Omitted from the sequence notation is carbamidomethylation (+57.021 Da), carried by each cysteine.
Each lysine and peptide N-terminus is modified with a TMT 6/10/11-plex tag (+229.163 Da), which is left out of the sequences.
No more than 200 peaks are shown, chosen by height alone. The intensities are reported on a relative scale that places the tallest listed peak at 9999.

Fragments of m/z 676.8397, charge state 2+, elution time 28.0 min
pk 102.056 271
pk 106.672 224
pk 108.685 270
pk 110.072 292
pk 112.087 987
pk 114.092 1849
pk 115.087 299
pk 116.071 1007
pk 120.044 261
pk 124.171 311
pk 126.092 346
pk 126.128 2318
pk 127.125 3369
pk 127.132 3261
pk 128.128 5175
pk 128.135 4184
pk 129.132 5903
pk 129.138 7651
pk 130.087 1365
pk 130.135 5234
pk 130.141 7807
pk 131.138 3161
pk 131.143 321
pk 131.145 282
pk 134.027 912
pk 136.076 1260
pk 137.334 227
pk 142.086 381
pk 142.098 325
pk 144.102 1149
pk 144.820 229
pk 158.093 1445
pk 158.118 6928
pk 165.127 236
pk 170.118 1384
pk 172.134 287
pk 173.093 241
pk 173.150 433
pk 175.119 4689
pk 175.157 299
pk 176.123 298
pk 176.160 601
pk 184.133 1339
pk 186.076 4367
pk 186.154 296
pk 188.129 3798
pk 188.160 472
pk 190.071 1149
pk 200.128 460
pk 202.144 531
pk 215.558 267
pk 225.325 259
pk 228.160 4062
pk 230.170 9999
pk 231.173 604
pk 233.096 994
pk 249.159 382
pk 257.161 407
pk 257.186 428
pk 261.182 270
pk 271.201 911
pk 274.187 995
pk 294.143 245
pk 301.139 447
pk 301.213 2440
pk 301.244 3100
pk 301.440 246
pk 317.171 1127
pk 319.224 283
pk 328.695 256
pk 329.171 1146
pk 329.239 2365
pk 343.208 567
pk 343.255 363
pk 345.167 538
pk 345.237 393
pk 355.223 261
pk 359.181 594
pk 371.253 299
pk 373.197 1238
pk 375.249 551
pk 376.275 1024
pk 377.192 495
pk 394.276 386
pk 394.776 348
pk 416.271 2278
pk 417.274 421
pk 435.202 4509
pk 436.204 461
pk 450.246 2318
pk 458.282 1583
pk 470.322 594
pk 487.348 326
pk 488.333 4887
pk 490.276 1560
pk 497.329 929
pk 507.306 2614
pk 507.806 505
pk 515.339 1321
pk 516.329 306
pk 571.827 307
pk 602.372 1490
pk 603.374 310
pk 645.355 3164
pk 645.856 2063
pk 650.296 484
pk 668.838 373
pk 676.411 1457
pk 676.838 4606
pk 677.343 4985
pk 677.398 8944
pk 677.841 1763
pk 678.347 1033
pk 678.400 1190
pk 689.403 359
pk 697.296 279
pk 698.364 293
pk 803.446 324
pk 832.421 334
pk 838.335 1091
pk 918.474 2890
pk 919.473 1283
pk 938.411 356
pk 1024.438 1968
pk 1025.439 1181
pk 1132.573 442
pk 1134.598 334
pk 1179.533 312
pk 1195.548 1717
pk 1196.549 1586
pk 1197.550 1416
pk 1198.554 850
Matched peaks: -
Call: unidentified
Precursor neutral mass: 1351.665 Da

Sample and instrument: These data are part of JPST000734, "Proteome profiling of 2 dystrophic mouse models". The material is from Mus musculus. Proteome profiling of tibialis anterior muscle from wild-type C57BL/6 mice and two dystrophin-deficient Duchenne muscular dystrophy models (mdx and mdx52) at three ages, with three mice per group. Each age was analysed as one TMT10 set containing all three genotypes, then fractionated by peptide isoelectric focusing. Sample details: strain: C57BL/6 background; material: tibialis anterior muscle; health: mixed: healthy and Duchenne muscular dystrophy models; multiplexed genotypes: wild type, mdx, mdx52 (3 mice each); fraction: IEF fraction 15. The protease used was trypsin. The measurements used Q Exactive as the mass spectrometer and HCD for fragmentation.